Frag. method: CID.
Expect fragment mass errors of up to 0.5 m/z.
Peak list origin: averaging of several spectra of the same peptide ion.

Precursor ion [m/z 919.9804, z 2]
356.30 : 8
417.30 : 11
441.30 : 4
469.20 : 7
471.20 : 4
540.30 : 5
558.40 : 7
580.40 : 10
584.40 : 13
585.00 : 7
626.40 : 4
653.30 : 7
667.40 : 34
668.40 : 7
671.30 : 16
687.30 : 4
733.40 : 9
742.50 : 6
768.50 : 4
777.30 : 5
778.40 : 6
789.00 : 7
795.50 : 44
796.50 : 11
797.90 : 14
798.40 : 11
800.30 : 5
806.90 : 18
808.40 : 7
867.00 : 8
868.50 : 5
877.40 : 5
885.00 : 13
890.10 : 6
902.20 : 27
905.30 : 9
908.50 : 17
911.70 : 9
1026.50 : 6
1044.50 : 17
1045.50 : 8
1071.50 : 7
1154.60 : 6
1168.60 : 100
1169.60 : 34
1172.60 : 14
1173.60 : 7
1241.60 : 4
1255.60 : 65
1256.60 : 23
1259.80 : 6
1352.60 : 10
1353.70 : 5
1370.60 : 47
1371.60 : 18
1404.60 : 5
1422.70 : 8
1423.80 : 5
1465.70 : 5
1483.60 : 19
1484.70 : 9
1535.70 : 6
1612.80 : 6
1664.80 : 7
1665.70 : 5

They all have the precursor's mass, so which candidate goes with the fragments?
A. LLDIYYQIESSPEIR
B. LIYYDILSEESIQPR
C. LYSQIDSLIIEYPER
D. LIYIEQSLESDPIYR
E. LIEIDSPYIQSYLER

LIEIDSPYIQSYLER, choice E.

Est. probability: 99%
Fragment matches:
b3+	356.30
y3+	417.30
a4+	441.30
b4+	469.20
y4+	580.40
b5+	584.40
y9++	585.00
b6-H2O+	653.30
y5+	667.40
y5+ M+1	668.40
b6+	671.30
y12-H2O++	733.40
y12++	742.50
b7+	768.50
y6-H2O+	777.30
y6-NH3+	778.40
y6+	795.50
y6+ M+1	796.50
y13-H2O++	797.90
y13++	806.90
y7+	908.50
b9-H2O+	1026.50
b9+	1044.50
b9+ M+1	1045.50
y8+	1071.50
b10-H2O+	1154.60
y9+	1168.60
y9+ M+1	1169.60
b10+	1172.60
b10+ M+1	1173.60
b11-H2O+	1241.60
y10+	1255.60
y10+ M+1	1256.60
b11+	1259.80
y11-H2O+	1352.60
y11+	1370.60
y11+ M+1	1371.60
b12-H2O+	1404.60
b12+	1422.70
b12+ M+1	1423.80
y12-H2O+	1465.70
y12+	1483.60
y12+ M+1	1484.70
b13+	1535.70
y13+	1612.80
b14+	1664.80
b14+ M+1	1665.70